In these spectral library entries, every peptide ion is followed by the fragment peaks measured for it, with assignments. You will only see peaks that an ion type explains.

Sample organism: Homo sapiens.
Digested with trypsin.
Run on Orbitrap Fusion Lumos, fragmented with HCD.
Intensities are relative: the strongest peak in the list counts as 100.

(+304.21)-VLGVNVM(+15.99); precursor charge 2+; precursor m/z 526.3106
157.097   2 "int. GV"
166.053   91 "y(1)"
186.124   11 "int. VN-CO"
201.123   8 "y(2)-CH4SO"
214.118   6 "int. VN"
247.111   1 "y(2)-H2O"
265.121   37 "y(2)"
271.140   3 "int. GVN"
305.214   6 "intact tag"
315.166   1 "y(3)-CH4SO"
362.137   3 "y(3)-NH3"
376.288   14 "a(1)"
379.164   2 "y(3)"
384.224   2 "int. LGVN"
404.283   47 "b(1)"
489.372   2 "a(2)"
494.311   4 "prec-CH4SO^2+"
517.367   32 "b(2)"
574.388   96 "b(3)"
645.461   18 "a(4)"
673.456   63 "b(4)"
759.503   12 "a(5)"
787.498   100 "b(5)"
858.572   5 "a(6)"
886.566   9 "b(6)"
Estimated confidence: near certain

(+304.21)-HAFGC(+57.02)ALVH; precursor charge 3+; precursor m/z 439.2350
110.071   51 "imm(H)"
120.081   35 "imm(F)"
156.077   100 "y(1)"
157.134   1 "int. AL-CO"
185.128   1 "int. AL"
191.118   7 "int. AF-CO"
204.080   2 "int. C(+57.02)A-CO"
218.059   4 "int. GC(+57.02)"
219.113   1 "int. AF"
221.640   70 "b(1)^2+"
232.075   4 "int. C(+57.02)A"
237.134   5 "y(2)-H2O"
255.145   20 "y(2)"
257.159   15 "b(2)^2+"
289.096   21 "int. GC(+57.02)A"
305.214   12 "intact tag"
330.693   9 "b(3)^2+"
345.158   9 "int. C(+57.02)AL"
359.204   22 "b(4)^2+"
365.128   5 "int. FGC(+57.02)"
368.229   3 "y(3)"
402.180   8 "int. GC(+57.02)AL"
414.279   18 "a(1)"
436.165   4 "int. AFGC(+57.02)"
442.274   60 "b(1)"
474.738   5 "b(6)^2+"
485.315   4 "a(2)"
513.311   28 "b(2)"
599.297   1 "y(5)"
656.318   7 "y(6)"
660.379   4 "b(3)"
717.400   7 "b(4)"
803.385   2 "y(7)"
877.430   3 "b(5)"
920.473   2 "a(6)"
948.467   3 "b(6)"
Estimated confidence: near certain

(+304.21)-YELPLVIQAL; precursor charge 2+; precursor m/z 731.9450
183.149   5 "int. LP-CO"
185.165   3 "int. LV-CO"
203.139   2 "y(2)"
211.144   4 "int. LP"
213.159   4 "int. LV"
242.150   15 "int. IQ"
305.214   2 "intact tag"
310.212   5 "int. PLV"
313.187   13 "y(3)-H2O"
331.197   3 "y(3)"
341.218   2 "int. VIQ"
468.279   7 "b(1)"
597.321   27 "b(2)"
682.408   5 "a(3)"
692.394   3 "b(3)-H2O"
710.404   100 "b(3)"
807.456   6 "b(4)"
892.548   8 "a(5)"
920.541   83 "b(5)"
991.615   6 "a(6)"
1019.609   39 "b(6)"
1132.693   10 "b(7)"
Estimated confidence: near certain

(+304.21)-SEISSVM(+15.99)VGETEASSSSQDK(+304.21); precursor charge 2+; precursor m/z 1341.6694
305.214   21 "intact tag"
392.247   27 "b(1)"
451.320   100 "y(1)"
493.295   15 "a(2)"
521.290   48 "b(2)"
566.346   34 "y(2)"
606.377   14 "a(3)"
634.373   66 "b(3)"
694.407   17 "y(3)"
721.404   40 "b(4)"
780.440   13 "a(5)"
781.436   24 "y(4)"
790.427   16 "b(5)-H2O"
808.437   69 "b(5)"
868.474   21 "y(5)"
879.510   44 "a(6)"
889.494   35 "b(6)-H2O"
907.506   42 "b(6)"
955.503   30 "y(6)"
990.541   38 "b(7)-CH4SO"
1042.533   44 "y(7)"
1054.543   39 "b(7)"
1089.611   28 "b(8)-CH4SO"
1113.570   27 "y(8)"
1153.609   26 "b(8)"
1154.610   37 "b(8) isotope"
1242.612   18 "y(9)"
1275.683   17 "b(10)-CH4SO"
1309.662   29 "prec-CH4SO^2+"
1333.163   26 "prec-NH3^2+"
1529.727   33 "y(12)"
1711.828   19 "y(14)-CH4SO"
1712.834   32 "y(14)-CH4SO isotope"
Estimated confidence: near certain

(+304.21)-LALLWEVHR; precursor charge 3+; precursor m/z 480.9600
110.072   6 "imm(H)"
156.593   2 "y(2)^2+"
158.093   2 "y(1)-NH3"
159.092   50 "imm(W)"
175.119   26 "y(1)"
206.127   1 "y(3)^2+"
237.135   3 "int. VH"
261.643   2 "y(4)-H2O^2+"
272.176   3 "int. LW-CO"
288.134   1 "int. WE-CO"
294.167   1 "y(2)-H2O"
295.151   9 "y(2)-NH3"
300.171   2 "int. LW"
305.215   3 "intact tag"
312.178   11 "y(2)"
316.129   3 "int. WE"
348.167   2 "int. EVH-H2O"
355.175   16 "y(5)-NH3^2+"
363.688   3 "y(5)^2+"
366.178   2 "int. EVH"
390.304   6 "a(1)"
394.220   4 "y(3)-NH3"
411.247   30 "y(3)"
418.299   34 "b(1)"
429.214   1 "int. LWE"
461.342   4 "a(2)"
489.336   100 "b(2)"
522.279   6 "y(4)-H2O"
523.262   2 "y(4)-NH3"
540.289   49 "y(4)"
552.257   2 "int. WEVH"
574.426   11 "a(3)"
602.420   88 "b(3)"
687.510   4 "a(4)"
708.358   1 "y(5)-H2O"
709.342   5 "y(5)-NH3"
715.504   28 "b(4)"
726.368   68 "y(5)"
822.426   1 "y(6)-NH3"
839.452   17 "y(6)"
952.536   2 "y(7)"
1023.572   2 "y(8)"
1030.625   1 "b(6)"
Estimated confidence: near certain